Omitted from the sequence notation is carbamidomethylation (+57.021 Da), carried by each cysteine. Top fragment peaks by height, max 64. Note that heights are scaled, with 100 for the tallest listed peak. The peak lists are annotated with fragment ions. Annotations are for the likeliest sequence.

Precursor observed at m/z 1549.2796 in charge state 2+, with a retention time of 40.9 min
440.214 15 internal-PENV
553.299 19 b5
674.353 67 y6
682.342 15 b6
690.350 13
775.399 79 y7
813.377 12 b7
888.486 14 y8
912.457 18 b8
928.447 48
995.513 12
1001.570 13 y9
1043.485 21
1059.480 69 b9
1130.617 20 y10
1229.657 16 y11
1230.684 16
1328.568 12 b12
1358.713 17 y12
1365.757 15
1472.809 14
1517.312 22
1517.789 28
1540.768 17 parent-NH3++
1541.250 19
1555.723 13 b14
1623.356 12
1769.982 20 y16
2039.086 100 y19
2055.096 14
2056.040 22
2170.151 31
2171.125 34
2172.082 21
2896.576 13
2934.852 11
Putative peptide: LPENVEMVM(ox)PGDNIAIEVELITPVAMEK [85%]; LPENVEM(ox)VMPGDNIAIEVELITPVAMEK [10%]
The doubt is over which residue is modified.
Mods: oxidation on M9
Molecular formula: C135H225N31O45S3
Monoisotopic mass: 3096.5433 Da
Bond coverage: 14 of 27
Precursor neutral mass: 3096.545 Da
Stretches of unproven order: L1-V5, P10-D12, N13-I14, A15-I16, P23-K28

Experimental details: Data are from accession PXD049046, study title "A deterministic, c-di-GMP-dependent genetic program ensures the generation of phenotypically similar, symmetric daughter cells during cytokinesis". Taxonomy: Myxococcus xanthus. Recorded for this sample: material: cells; treatment: biotin 100 µM and cephalexin 35 µg/ml; time: 4 h; medium: 1% CTT liquid medium; extract: streptavidin enrichment of biotinylated proteins, on-bead tryptic digest. Digested with trypsin. Spectra were recorded on Orbitrap Exploris 480 using HCD fragmentation.